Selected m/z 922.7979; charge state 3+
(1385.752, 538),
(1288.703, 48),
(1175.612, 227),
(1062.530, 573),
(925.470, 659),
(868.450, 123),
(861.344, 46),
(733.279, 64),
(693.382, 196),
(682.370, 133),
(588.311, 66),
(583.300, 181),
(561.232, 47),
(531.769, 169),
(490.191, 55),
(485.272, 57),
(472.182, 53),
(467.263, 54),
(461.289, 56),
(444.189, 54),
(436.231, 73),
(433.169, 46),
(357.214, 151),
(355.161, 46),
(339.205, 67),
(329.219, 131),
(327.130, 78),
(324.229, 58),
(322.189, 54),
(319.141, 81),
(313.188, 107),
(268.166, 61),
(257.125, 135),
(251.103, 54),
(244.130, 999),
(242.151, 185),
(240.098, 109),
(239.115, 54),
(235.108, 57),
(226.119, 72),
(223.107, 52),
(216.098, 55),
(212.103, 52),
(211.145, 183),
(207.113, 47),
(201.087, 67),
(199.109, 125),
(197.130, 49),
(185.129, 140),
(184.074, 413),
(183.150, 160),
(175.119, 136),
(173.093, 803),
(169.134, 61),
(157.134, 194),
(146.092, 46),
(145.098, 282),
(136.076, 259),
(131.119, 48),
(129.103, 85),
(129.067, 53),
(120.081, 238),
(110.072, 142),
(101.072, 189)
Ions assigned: y1 at 175.12, y2 at 322.19, y3 at 436.23, y4 at 583.30, y5 at 682.37, y6 at 868.45, y7 at 925.47, y8 at 1062.53, y8²⁺ at 531.77, y9 at 1175.61, y9²⁺ at 588.31, y10 at 1288.70, y11 at 1385.75, y11²⁺ at 693.38, b2 at 173.09, b3 at 244.13, b4 at 357.21, b5 at 485.27, b3-H2O at 226.12, b4-H2O at 339.21, b5-H2O at 467.26, a2 at 145.10, a4 at 329.22, AL-CO internal at 157.13, PI-CO internal at 183.15, AL internal at 185.13, AE internal at 201.09, YA-CO internal at 207.11, PI internal at 211.15, QS internal at 216.10, SY-CO internal at 223.11, YA internal at 235.11, LQ internal at 242.15, SY internal at 251.10, QQ internal at 257.13, ALQ internal at 313.19, NGF internal at 319.14, PII internal at 324.23, PIIH internal at 461.29, Q immonium at 101.07, H immonium at 110.07, F immonium at 120.08, Y immonium at 136.08
Possible peptides:
  TAALQQSYAENGFPIIHGWVFNFR - near certain
Mods: none
Calculated monoisotopic mass: 2765.3714 Da
Mass error: +0.2 ppm
Share of listed intensity explained: 83%
Backbone bonds with an ion: 15 of 23
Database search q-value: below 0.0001
From protein: Carbonic anhydrase (NCU08133, Q7S4J8)
Residues: 234-257
Species: Neurospora crassa
Residues whose order the peaks leave open: T1-A2, Q6-F13

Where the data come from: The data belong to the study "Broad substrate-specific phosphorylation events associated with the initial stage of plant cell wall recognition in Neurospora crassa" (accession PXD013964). The sample comes from Neurospora crassa. Conditions of this sample: strain: FGSC 2489; genotype: wild type; medium: Vogel's salts, pre-grown on 2% sucrose; treatment: D-xylose; dose: 2 mM; time: 2 minute. Protease: trypsin. Acquired on Q Exactive.